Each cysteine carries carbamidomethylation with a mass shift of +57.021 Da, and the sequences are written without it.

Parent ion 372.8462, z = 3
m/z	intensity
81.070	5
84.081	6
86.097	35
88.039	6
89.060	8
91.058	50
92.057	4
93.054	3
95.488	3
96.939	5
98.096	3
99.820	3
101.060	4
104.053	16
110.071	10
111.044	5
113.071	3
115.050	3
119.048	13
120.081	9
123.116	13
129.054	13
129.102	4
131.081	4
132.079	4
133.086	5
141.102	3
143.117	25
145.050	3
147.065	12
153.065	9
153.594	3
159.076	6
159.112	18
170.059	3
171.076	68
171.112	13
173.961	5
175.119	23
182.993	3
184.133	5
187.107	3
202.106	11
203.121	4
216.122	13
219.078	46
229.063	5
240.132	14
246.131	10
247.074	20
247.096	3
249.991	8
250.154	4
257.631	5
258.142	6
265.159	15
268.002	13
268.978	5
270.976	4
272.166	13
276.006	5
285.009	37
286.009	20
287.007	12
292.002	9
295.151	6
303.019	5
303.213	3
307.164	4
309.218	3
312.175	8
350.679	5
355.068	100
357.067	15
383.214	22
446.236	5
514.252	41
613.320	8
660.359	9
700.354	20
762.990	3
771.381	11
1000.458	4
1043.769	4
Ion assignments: 219.078 = a2; 514.252 = y4; 175.119 = y1; 383.214 = y3; 700.354 = y6; 247.074 = b2; 104.053 = immonium M; 240.132 = VAS-H2O internal; 771.381 = y7; 110.071 = immonium H; 613.320 = y5; 312.175 = y2; 88.039 = a1; 295.151 = y2-NH3; 258.142 = VAS internal; 257.631 = y4++; 350.679 = y6++; 229.063 = b2-H2O; 307.164 = y5++
Proposed sequence: DMVASVMAHR
Posterior probability: 0.99
Modified residues: none; Formula: C45H77N15O14S2; Precursor error: -4.3 ppm; Intensity explained: 28%; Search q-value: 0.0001; Protein's organism: Nitrospira moscoviensis

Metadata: The sample was prepared from Nitrospira moscoviensis. Conditions of this sample: run type: fraction series; strain: M-1; genome: NZ_CP011801.1; material: cells; medium: NOB mineral salts medium with nitrite; setting: membrane bioreactor, steady state; extract: soluble protein fraction, high pH reversed-phase fractionated; fraction: high pH fraction 4. The protease here was trypsin. Recorded on Q Exactive.